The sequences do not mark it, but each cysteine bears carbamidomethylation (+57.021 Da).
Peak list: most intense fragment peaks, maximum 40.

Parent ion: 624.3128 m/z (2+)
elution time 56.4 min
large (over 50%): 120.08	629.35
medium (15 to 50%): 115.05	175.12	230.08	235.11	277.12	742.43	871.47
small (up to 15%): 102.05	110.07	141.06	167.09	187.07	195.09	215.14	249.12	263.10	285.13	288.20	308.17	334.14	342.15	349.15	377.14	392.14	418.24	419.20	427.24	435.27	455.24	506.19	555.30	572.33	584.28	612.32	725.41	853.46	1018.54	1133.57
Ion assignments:
- imm(E), 102.05
- imm(H), 110.07
- b1, 115.05
- imm(F), 120.08
- int(GH-CO), 167.09
- y1, 175.12
- int(GH), 195.09
- b2, 230.08
- int(DF-CO), 235.11
- int(FE-CO), 249.12
- int(DF), 263.10
- int(FE), 277.12
- int(HF), 285.13
- y2, 288.20
- int(IGH), 308.17
- int(GHF), 342.15
- a3, 349.15
- b3, 377.14
- int(DFE), 392.14
- y3-NH3, 418.24
- y3, 435.27
- int(IGHF), 455.24
- b4, 506.19
- y4-NH3, 555.30
- y4, 572.33
- y5-NH3, 612.32
- y5, 629.35
- y6-NH3, 725.41
- y6, 742.43
- y7-H2O, 853.46
- y7, 871.47
- y8, 1018.54
- y9, 1133.57
Best candidate: (+43.01)-ADFEIGHFLR
ID confidence: 0.99
Competing matches: none in contention
Modified residues: carbamylation on the N-terminus
Formula: C57H82N16O16
Calculated mass: 1246.6095 Da
Error: +1.3 ppm
Cleavages seen: 9 of 9
Protein: Nucleosome assembly protein 1-like 1 (NAP1L1, P55209)
Observed mass: 1246.611 Da
Stretches of unproven order: none

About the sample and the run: Origin (species): Homo sapiens. Conditions of this sample: clinical group: histologically normal; time: adult; material: CD4+ T cells; extract: basic reversed-phase peptide fractionation; method: basic reversed-phase fractionation, LTQ Orbitrap Velos; fraction: 20. The method of fragmentation was HCD.